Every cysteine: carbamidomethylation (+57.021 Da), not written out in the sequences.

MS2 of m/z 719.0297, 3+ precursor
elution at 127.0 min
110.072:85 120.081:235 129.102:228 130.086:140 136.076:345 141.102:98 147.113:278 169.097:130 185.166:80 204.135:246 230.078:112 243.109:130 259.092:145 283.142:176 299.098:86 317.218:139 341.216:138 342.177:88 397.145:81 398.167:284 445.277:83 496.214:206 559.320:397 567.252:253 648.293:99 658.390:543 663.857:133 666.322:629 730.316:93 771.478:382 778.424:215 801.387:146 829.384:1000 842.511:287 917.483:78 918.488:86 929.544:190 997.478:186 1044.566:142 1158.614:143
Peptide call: SGDHVAVYPANDSALVNQLGK
Estimated probability: 0.99
Chemical formula: C93H147N27O32; Monoisotopic mass: 2154.0705 Da; Error: -1.5 ppm; Share of listed intensity explained: 86%; Protein's organism: Homo sapiens; Order not shown by the fragments: S1-H4, P9-A10
Matched peaks: {"y1": 147.113, "y2": 204.135, "y3": 317.218, "y4": 445.277, "y5": 559.320, "y6": 658.390, "y7": 771.478, "y8": 842.511, "y9": 929.544, "y10": 1044.566, "y11": 1158.614, "y13²⁺": 663.857, "b4": 397.145, "b5": 496.214, "b6": 567.252, "b7": 666.322, "b8": 829.384, "b10": 997.478, "y1-H2O": 129.102, "y1-NH3": 130.086, "b13-H2O²⁺": 648.293, "a8": 801.387, "int(PA-CO)": 141.102, "int(PA)": 169.097, "int(ND)": 230.078, "int(NQ)": 243.109, "int(PAN)": 283.142, "int(VNQ)": 342.177, "int(PAND)": 398.167, "imm(H)": 110.072, "imm(Y)": 136.076}

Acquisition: Species: Homo sapiens. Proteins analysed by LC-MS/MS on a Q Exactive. Note that fragmentation was by HCD.